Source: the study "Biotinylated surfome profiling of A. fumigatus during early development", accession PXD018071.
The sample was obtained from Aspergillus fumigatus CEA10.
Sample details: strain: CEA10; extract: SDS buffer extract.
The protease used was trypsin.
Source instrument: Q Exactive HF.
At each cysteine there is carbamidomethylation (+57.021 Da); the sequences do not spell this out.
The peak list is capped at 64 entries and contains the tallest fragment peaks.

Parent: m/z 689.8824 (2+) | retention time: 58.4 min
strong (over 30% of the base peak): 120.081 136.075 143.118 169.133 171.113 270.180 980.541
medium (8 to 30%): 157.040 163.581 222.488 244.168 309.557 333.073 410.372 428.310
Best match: VAVEPVNPSELPK 90%
Elemental formula: C62H103N15O20 | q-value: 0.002 | Protein match: Tr-type G domain-containing protein (KXV57_001340, A0A9P8NAR6) | Taxon: Aspergillus fumigatus | Residues the ladder does not order: V1-A2, P5-L11, P12-K13
Identified fragments: y2 +PK (244.168) | y9 (980.541) | b2 +VA (171.113) | b3 +V (270.180) | a2 (143.118)